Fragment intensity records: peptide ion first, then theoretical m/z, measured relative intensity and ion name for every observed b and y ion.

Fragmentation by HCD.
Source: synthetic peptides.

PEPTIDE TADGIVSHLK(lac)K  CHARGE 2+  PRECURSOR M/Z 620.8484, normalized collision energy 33
147.113	177	y1
173.092	493	b2
288.119	202	b3
342.706	20	y5 2+
345.140	307	b4
347.229	301	y2
392.240	65	y6 2+
448.782	23	y7 2+
458.225	99	b5
460.313	222	y3
477.293	120	y8 2+
534.806	218	y9 2+
557.293	23	b6
570.325	133	y10 2+
597.372	215	y4
684.404	589	y5
781.384	33	b8
783.472	999	y6
894.468	71	b9
896.556	122	y7
953.578	366	y8
1068.605	689	y9
1094.584	53	b10
1139.642	51	y10

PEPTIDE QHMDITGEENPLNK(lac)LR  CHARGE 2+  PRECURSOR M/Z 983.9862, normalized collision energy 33
175.119	254	y1
288.203	139	y2
488.319	101	y3
602.362	164	y4
812.499	538	y6
926.542	284	y7
1055.584	271	y8
1184.627	143	y9
1241.648	712	y10
1342.696	999	y11
1365.610	44	b12
1455.780	129	y12
1570.807	186	y13

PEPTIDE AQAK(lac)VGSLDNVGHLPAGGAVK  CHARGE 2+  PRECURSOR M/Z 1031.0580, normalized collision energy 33
147.113	104	y1
200.103	467	b2
246.181	59	y2
271.140	293	b3
317.218	37	y3
374.240	52	y4
431.261	126	y5
471.256	364	b4
570.325	113	b5
599.351	999	y7
712.435	214	y8
849.494	91	y9
906.516	214	y10
1005.584	30	y11
1119.627	72	y12
1234.654	89	y13
1347.738	69	y14
1349.681	65	b13
1434.770	78	y15
1462.765	53	b14
1491.791	251	y16
1590.860	94	y17

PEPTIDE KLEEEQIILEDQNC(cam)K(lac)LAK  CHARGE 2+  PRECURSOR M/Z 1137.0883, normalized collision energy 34
147.113	286	y1
218.150	383	y2
242.186	141	b2
331.234	352	y3
371.229	262	b3
500.271	190	b4
531.350	392	y4
629.314	251	b5
757.373	649	b6
870.457	999	b7
983.541	807	b8
1096.625	418	b9
1225.667	223	b10
1340.694	166	b11
1468.753	75	b12

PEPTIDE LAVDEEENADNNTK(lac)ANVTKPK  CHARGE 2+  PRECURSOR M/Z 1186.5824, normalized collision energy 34
147.113	162	y1
185.128	525	b2
244.166	999	y2
284.197	76	b3
372.261	210	y3
399.224	173	b4
473.308	218	y4
572.377	177	y5
686.420	251	y6
757.457	339	y7
957.573	96	y8
1058.620	130	y9
1172.663	163	y10
1286.706	221	y11
1401.733	261	y12
1472.770	175	y13
1586.813	133	y14
1715.856	92	y15

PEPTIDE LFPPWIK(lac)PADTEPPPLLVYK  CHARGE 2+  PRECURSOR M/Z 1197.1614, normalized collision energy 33
147.113	115	y1
261.160	128	b2
310.176	294	y2
358.213	24	b3
409.245	108	y3
455.265	23	b4
522.329	101	y4
635.413	16	y5
636.348	11	y11 2+
641.345	53	b5
732.465	91	y6
754.429	51	b6
820.451	11	y14 2+
829.518	236	y7
926.571	999	y8
954.545	63	b7
1055.614	16	y9
1067.085	204	y18 2+
1156.661	78	y10
1271.688	25	y11
1342.725	18	y12
1439.778	389	y13
1639.894	91	y14
1752.978	25	y15

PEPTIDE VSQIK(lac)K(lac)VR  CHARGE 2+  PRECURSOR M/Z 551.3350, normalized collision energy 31
175.119	751	y1
187.108	257	b2
274.187	204	y2
315.166	190	b3
337.713	104	y4 2+
394.255	57	y5 2+
414.745	9	b6 2+
458.285	121	y6 2+
474.303	522	y3
501.801	103	y7 2+
628.366	17	b5
674.420	999	y4
787.504	662	y5
828.483	39	b6
915.562	260	y6
1002.594	303	y7

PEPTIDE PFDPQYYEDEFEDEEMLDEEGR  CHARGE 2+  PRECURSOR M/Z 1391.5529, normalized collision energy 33
175.119	171	y1
232.140	368	y2
245.128	135	b2
360.155	999	b3
361.183	316	y3
457.208	85	b4
490.226	625	y4
585.267	300	b5
605.253	362	y5
718.337	215	y6
748.330	188	b6
849.377	358	y7
911.393	62	b7
978.420	197	y8
1107.462	414	y9
1222.489	313	y10
1351.532	178	y11
1498.600	209	y12
1627.643	116	y13
1742.670	105	y14
1871.712	86	y15

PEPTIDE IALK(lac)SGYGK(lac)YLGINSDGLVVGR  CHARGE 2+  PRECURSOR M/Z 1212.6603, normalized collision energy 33
175.119	290	y1
185.128	288	b2
232.140	424	y2
298.213	83	b3
331.209	333	y3
430.277	183	y4
498.329	126	b4
543.361	43	y5
600.383	829	y6
715.410	82	y7
802.442	157	y8
805.445	54	b7
916.485	533	y9
1029.569	199	y10
1086.590	999	y11
1199.674	512	y12
1362.738	691	y13
1562.854	175	y14
1619.875	414	y15
1782.938	92	y16
1839.960	145	y17
1926.992	233	y18

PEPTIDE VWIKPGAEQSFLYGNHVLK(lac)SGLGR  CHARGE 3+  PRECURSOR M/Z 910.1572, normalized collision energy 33
175.119	127	y1
232.140	43	y2
286.155	999	b2
399.239	97	b3
402.246	85	y4
489.278	181	y5
519.806	38	y9 2+
548.793	20	b10 2+
576.828	21	y10 2+
605.339	59	y11 2+
624.387	20	b5
686.870	54	y12 2+
689.394	182	y6
743.412	14	y13 2+
802.478	341	y7
816.946	22	y14 2+
860.462	53	y15 2+
901.547	182	y8
924.492	34	y16 2+
1020.539	18	b18 2+
1024.532	37	y18 2+
1038.605	120	y9
1053.042	72	y19 2+
1096.579	23	b10
1101.569	872	y20 2+
1152.648	83	y10
1165.616	188	y21 2+
1192.624	33	b21 2+
1209.670	275	y11
1222.158	65	y22 2+
1356.731	28	b12
1372.733	252	y12
1485.817	127	y13
1632.886	58	y14
1719.918	66	y15
1847.976	22	y16